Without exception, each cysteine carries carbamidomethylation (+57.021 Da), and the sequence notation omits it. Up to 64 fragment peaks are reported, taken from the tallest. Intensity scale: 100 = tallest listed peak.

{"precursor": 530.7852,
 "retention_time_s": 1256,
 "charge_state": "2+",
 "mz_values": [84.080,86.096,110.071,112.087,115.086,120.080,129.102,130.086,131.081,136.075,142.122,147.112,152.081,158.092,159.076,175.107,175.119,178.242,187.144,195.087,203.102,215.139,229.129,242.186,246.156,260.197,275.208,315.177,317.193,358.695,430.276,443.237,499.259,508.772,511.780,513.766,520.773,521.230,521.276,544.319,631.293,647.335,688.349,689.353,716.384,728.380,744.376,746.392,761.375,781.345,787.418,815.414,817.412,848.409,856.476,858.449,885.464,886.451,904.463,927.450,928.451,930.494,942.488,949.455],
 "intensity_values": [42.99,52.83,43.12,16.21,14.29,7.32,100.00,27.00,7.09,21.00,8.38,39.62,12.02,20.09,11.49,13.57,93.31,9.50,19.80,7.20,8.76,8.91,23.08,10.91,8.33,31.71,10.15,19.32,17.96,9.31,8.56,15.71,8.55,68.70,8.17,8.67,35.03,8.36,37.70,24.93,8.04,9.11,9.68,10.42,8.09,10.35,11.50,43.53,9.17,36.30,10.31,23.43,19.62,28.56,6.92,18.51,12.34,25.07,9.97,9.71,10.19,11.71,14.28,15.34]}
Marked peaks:
- y1 +R, 175.119
- y2 +A, 246.156
- y3 +A, 317.193
- y4 +L, 430.276
- y5 +N, 544.319
- y6 +W(ox), 746.392
- b2 +TG, 159.076
- b3 +R, 315.177
- b5 +W(ox)N, 631.293
- b6 +L, 744.376
- b7 +A, 815.414
- b8 +A, 886.451
- y1-NH3, 158.092
- y2-NH3, 229.129
- y7-NH3, 885.464
- y7-NH3^2+, 443.237
- y8-NH3, 942.488
- a2, 131.081
- a6, 716.384
- a7, 787.418
- Imm-L/I, 86.096
- Imm-R-NH3, 112.087
Candidate peptides:
1. TGRW(ox)NLAAR | fairly high
Modified residues: oxidation on W4
Precursor error: -1.4 ppm
Bond coverage: 7 of 8
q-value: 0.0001
Observed mass: 1059.556 Da
Residues whose order the peaks leave open: T1-G2

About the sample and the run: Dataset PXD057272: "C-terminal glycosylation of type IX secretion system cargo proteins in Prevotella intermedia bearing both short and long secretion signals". Material from Prevotella intermedia ATCC 25611 = DSM 20706 was analysed. Sample conditions: strain: ATCC 25611; medium: brain-heart infusion and tryptic soy broth with hemin, vitamin K and cysteine; time: 24 h growth. The enzyme used for digestion was trypsin. The measurements were made on Orbitrap Fusion Lumos.